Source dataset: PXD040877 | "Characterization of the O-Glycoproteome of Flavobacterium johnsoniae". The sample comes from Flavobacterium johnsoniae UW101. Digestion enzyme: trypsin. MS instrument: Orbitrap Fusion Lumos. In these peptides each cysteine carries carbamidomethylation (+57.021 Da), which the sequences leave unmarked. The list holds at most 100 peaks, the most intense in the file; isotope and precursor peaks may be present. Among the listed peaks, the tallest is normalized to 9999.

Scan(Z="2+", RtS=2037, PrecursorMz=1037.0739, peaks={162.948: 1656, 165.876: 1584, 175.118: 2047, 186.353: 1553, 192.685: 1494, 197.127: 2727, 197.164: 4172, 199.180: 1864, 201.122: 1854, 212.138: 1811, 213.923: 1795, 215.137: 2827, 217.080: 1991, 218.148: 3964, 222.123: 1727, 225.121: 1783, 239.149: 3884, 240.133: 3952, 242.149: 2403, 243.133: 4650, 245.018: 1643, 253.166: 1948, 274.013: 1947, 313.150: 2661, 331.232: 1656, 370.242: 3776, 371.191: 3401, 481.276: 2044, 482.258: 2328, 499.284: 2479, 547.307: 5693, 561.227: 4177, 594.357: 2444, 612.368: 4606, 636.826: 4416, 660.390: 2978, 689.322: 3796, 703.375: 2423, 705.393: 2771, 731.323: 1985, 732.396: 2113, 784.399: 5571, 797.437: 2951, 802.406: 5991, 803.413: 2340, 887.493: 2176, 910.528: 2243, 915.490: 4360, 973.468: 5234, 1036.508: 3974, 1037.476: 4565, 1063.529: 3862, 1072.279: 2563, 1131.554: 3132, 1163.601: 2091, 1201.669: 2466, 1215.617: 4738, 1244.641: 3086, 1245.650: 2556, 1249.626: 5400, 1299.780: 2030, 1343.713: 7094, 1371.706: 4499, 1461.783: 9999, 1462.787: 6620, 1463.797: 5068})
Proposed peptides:
1. KQLELPYGQDKLISELAK: 0.90
Modifications: none
Error: -8.9 ppm
Intensity explained: 36%
Backbone bonds with an ion: 8 of 17
Taxon: Flavobacterium johnsoniae
Precursor neutral mass: 2072.133 Da
What each peak is:
- y2 +AK, 218.148
- y3 +L, 331.232
- y5 +SE, 547.307
- y6 +I, 660.390
- y11, 1201.669
- y13 +PY, 1461.783
- b3 +KQL, 370.242
- b4 +E, 499.284
- b5 +L, 612.368
- y2-NH3, 201.122
- b2-H2O, 239.149
- b2-NH3, 240.133
- b4-H2O, 481.276
- b4-NH3, 482.258
- b5-H2O, 594.357
- QLE internal, 371.191
- PYGQD internal, 561.227
- PYGQDK internal, 689.322
- y13 isotope, 1462.787
- y13 2nd isotope, 1463.797